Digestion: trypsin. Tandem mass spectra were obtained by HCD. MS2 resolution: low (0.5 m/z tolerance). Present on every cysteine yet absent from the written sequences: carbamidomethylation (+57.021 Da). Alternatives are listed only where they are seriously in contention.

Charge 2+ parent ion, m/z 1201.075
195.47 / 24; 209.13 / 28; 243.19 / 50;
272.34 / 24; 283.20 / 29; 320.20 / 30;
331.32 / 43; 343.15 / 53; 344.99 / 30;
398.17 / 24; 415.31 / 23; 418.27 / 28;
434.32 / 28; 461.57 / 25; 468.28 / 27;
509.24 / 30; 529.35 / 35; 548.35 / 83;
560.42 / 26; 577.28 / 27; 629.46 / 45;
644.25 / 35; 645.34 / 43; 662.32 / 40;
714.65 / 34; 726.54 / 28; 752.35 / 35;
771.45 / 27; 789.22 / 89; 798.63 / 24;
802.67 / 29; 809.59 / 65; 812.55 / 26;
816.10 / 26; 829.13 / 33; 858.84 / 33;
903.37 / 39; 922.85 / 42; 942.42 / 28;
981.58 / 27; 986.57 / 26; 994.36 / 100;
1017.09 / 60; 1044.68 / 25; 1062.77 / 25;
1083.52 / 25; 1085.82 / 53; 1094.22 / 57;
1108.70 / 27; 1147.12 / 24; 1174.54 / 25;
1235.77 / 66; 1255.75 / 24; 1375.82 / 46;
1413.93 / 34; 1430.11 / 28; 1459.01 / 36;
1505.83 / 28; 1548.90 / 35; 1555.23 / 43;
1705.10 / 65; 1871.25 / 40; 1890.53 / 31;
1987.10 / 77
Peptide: NQATPGQYQLTNYLFNDTNAK, firm
Mods: none
Formula: C105H157N29O36
Calculated mass: 2400.1346 Da
Share of listed intensity explained: 30%
Bond coverage: 11 of 20
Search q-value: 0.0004
Protein match: Uncharacterized protein (DR_2310, Q9RS17)
Precursor neutral mass: 2400.135 Da
Order taken from the database: N1-Q2, P5-Q7, L10-N12, D17-K21
Fragment matches: 548.35 = y5, 662.32 = y6 +N, 809.59 = y7 +F, 922.85 = y8 +L, 1085.82 = y9 +Y, 1413.93 = y12 +LTN, 771.45 = y13^2+ +Q, 1705.10 = y14 +Y, 1987.10 = y17 +PGQ, 994.36 = y17^2+, 1044.68 = y18^2+ +T, 243.19 = b2 +NQ, 415.31 = b4 +AT, 398.17 = b4-NH3, 1083.52 = b10-H2O